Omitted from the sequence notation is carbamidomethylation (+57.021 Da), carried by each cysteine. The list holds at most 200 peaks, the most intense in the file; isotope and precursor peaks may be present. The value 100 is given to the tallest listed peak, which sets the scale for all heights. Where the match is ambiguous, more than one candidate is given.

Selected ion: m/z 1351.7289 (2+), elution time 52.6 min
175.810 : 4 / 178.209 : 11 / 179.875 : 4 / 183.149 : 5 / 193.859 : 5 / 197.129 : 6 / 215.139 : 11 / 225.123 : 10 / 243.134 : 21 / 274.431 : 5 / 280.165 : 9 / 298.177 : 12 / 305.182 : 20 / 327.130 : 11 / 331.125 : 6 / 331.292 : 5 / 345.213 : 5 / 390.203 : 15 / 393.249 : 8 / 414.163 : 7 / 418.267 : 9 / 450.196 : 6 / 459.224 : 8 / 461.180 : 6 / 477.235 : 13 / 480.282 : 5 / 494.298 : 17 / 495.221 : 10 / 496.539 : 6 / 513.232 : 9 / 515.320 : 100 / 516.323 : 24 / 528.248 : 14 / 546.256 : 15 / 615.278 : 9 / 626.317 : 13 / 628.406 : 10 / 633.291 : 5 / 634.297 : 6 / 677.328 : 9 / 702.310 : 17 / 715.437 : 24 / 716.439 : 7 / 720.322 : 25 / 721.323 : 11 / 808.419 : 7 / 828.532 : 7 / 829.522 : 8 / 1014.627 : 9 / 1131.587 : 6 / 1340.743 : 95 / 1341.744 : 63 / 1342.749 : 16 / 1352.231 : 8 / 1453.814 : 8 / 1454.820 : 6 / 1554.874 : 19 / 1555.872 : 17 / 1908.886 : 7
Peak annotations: 305.182 is y3+ +GTK | 418.267 is y4+ +I | 515.320 is y5+ +P | 628.406 is y6+ +L | 715.437 is y7+ +S | 1014.627 is y10+ +SVI | 1340.743 is y13+ +PND | 1554.874 is y15+ +TI | 243.134 is b2+ +[Acetyl]-TV | 390.203 is b3+ +F | 477.235 is b4+ +S | 225.123 is b2-H2O+ | 459.224 is b4-H2O+ | 546.256 is b5-H2O+ | 633.291 is b6-H2O+ | 720.322 is b7-H2O+ | 215.139 is a2+ | 197.129 is int. PV | 280.165 is int. PVT-H2O | 298.177 is int. PVT | 327.130 is int. PND | 414.163 is int. PNDS | 513.232 is int. PNDSV | 626.317 is int. PNDSVI | 516.323 is y5+ M+1 | 716.439 is y7+ M+1 | 721.323 is b7-H2O+ M+1 | 1341.744 is y13+ M+1 | 1342.749 is y13+ M+2 | 1555.872 is y15+ M+1
Likeliest peptide: [Acetyl]-TVFSSSSPVTITIPNDSVISLPIGTK [probable]
PTMs: acetylation on the N-terminus | Matched intensity: 74% | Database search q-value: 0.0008 | Protein: Uncharacterized protein (Fjoh_2052, A5FI92) | Location: 137-162 | Organism: Flavobacterium johnsoniae | Precursor neutral mass: 2701.443 Da

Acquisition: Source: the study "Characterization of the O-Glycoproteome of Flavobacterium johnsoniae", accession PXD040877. The origin of the sample is Flavobacterium johnsoniae UW101. Sample conditions: strain: UW101; extract: SDS-PAGE gel bands, trypsin digest. Digestion protease: trypsin. Analysis was carried out on Orbitrap Fusion Lumos.